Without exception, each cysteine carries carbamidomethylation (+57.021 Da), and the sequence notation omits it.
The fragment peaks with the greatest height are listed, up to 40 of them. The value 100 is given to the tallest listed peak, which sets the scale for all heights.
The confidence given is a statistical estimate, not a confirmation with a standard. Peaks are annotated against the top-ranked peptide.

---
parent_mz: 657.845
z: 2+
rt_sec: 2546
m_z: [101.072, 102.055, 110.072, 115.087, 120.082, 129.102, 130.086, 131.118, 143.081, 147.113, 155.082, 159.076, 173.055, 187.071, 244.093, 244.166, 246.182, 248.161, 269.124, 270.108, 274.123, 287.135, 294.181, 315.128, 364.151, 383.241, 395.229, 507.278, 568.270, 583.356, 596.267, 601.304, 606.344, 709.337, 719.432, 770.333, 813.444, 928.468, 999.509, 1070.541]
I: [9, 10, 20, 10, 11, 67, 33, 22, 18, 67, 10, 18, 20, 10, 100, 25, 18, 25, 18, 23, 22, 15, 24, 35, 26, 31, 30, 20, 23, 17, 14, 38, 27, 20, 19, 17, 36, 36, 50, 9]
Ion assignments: 147.113 (y1 +K), 248.161 (y2 +T), 507.278 (y5 +AST), 606.344 (y6 +V), 719.432 (y7 +L), 601.304 (y11^2), 274.123 (b2 +IC), 596.267 (b5 +ANH), 129.102 (y1-18), 130.086 (y1-17), 568.270 (a5), 110.072 (immonium H)
Peptide: ICANHLVASTTK
Match probability: 99%
Other contenders: none close
Mods: only the fixed ones | Molecular formula: C55H95N17O18S | Intensity explained: 36% | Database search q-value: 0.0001 | Observed mass: 1313.675 Da | Residues whose order the peaks leave open: A3-H5, A8-T10

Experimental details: Protein cleavage by trypsin. Recorded on Q Exactive.